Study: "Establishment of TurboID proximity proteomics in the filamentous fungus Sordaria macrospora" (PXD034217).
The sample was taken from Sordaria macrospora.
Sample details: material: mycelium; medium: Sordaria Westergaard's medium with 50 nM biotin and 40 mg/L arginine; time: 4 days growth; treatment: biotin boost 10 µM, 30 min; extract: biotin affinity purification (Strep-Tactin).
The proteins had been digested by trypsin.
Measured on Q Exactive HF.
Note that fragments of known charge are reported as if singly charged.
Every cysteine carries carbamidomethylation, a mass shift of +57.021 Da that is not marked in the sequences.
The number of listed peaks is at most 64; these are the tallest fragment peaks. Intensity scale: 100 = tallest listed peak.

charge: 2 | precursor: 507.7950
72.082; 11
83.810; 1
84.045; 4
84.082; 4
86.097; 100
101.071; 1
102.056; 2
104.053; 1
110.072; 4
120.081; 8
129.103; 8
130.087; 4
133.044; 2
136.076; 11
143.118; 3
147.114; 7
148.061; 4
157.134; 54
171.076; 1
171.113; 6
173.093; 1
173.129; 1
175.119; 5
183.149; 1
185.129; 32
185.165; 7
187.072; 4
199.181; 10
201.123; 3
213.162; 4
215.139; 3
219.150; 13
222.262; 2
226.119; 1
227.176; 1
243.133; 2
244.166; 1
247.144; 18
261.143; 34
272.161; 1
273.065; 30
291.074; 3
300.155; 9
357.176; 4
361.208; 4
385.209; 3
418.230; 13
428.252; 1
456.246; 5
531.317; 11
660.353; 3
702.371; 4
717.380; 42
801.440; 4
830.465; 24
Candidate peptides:
- ALIGEIGVDK, probability 99%
Modified residues: none; Chemical formula: C45H79N11O15; Calculated monoisotopic mass: 1013.5757 Da; Matched intensity: 68%; Taxon: Sordaria macrospora; Termini: one end was not made by the enzyme
Fragment assignments:
ion	m/z
Imm-L/I	86.097
a2	157.134
y7	717.380
b2	185.129
y8	830.465
y4	418.230
Imm-V	72.082
y5	531.317
internal LI-CO	199.181
internal IGE	300.155
y1-H2O	129.103
y1	147.114
internal IG	171.113
Imm-K-NH3	84.082
y1-NH3	130.087
Imm-E-H2O	84.045
internal GEIG	357.176
internal GE	187.072
y3	361.208
y6	660.353
internal IGVD	385.209
internal EI-CO	215.139
internal IG-CO	143.118
Imm-E	102.056
internal EI	243.133
internal LI	227.176